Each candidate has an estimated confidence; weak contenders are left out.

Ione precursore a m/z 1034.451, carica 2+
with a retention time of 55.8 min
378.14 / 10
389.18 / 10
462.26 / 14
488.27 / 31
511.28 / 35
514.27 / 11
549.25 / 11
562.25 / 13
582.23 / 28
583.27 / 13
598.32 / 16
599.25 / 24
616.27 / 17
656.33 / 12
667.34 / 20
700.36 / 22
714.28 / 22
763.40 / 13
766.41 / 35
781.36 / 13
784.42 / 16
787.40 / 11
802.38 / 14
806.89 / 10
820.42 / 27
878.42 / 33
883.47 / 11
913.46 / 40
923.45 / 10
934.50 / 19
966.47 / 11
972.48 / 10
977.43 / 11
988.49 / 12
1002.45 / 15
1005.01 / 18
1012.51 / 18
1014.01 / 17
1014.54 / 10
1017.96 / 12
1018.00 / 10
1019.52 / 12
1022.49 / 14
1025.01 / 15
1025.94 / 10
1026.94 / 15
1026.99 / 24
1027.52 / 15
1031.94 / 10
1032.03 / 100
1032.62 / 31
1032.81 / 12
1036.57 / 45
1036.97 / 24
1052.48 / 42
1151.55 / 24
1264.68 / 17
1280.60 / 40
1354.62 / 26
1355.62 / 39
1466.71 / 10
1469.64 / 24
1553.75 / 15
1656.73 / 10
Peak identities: 462.26: y4 | 878.42: y8 | 1354.62: y12 | 1469.64: y13 | 977.43: y17++ | 599.25: b6 | 714.28: b7 | 582.23: b6-NH3 | 1025.94: prec-NH3++ | 1355.62: y12 13C
Potential peptides:
1) GGPSNWDPYSEAMDVDSLK [90%]
PTMs: none
Formula: C89H130N22O33S
Matched intensity: 18%
Bond coverage: 5 of 18

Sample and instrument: The sample was prepared from Arabidopsis thaliana. The sample: extract: IgG bead affinity purification, in-gel tryptic digest. Protease for the digest: trypsin. MS instrument: maXis.